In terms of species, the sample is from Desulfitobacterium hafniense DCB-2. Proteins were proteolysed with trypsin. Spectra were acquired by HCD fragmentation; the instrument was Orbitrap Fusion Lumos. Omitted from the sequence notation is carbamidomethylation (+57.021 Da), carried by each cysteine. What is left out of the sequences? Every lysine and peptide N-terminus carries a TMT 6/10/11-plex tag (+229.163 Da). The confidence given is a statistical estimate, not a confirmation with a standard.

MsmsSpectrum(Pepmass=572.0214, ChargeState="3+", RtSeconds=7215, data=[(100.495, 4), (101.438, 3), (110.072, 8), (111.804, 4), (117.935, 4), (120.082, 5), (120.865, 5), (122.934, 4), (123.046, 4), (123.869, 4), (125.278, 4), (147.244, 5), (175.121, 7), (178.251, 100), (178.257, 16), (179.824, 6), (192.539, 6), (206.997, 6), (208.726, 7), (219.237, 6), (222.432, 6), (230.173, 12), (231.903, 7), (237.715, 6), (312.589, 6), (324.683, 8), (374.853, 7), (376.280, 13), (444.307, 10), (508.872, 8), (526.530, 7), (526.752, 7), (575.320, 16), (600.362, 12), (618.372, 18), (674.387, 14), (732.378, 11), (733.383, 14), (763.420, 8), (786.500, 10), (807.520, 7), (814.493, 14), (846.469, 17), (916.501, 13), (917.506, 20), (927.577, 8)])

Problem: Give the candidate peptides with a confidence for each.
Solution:
1) ITSSPVLLVLDATR (very strong)

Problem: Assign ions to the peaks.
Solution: 175.12 [y1]; 230.17 [tag ion]; 444.31 [b2]; 575.32 [y5]; 600.36 [b4-H2O]; 618.37 [b4]; 674.39 [y6]; 786.50 [a6]; 814.49 [b6]; 927.58 [b7]

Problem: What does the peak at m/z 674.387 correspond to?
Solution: At m/z 674.387: y6, corresponding to the last 6 residues (VLDATR), charge 1+.

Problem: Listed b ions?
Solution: b2, b4, b6 and b7.

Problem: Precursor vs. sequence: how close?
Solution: Computed m/z 572.0153, giving +10.7 ppm error.

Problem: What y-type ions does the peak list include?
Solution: y1, y5 and y6.